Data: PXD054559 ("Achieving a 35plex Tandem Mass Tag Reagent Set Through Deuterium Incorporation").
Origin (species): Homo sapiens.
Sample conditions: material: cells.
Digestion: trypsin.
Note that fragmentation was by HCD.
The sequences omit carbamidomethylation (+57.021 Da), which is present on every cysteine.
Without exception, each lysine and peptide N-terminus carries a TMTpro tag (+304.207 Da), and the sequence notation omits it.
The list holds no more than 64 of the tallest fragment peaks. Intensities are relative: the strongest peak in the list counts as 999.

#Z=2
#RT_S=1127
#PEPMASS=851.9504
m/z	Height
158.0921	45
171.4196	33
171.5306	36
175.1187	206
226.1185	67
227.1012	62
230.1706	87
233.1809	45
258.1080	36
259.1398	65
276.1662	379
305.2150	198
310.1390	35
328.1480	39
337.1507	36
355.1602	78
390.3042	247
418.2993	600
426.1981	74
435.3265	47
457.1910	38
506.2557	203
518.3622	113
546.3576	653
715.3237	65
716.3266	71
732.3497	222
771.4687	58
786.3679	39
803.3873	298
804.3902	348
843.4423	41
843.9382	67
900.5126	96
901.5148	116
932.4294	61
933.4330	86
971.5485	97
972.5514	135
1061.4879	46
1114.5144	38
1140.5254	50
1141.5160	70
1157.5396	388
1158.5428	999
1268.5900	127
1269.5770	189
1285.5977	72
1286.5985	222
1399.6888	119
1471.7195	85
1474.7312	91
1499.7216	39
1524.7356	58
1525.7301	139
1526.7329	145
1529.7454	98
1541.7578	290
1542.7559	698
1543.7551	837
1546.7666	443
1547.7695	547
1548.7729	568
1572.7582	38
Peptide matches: {"LQPQEAPETETR": "99%"}
Chemical formula: C66[13C]7H120N18[15N]2O26
Calculated mass: 1701.8858 Da
Matched intensity: 39%
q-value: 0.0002
Protein match: Tonsoku-like protein (TONSL, Q96HA7)
Residues: 444-455
Organism: Homo sapiens
Precursor neutral mass: 1701.886 Da
Residues whose order the peaks leave open: P3-Q4, P7-E8, T9-E10
Peak labels:
y1-17	158.0921
y1	175.1187
y2-17	259.1398
y2	276.1662
tag ion	305.2150
PET-18 internal	310.1390
PET internal	328.1480
PQE-18 internal	337.1507
PQE internal	355.1602
a1	390.3042
b1	418.2993
PQEA internal	426.1981
PETE internal	457.1910
y4	506.2557
a2	518.3622
b2	546.3576
y6-17	715.3237
y6	732.3497
b4	771.4687
y7-17	786.3679
y7	803.3873
p-17^2	843.4423
p-17^2 13C	843.9382
b5	900.5126
y8	932.4294
b6	971.5485
y10-17	1140.5254
y10	1157.5396
y11	1285.5977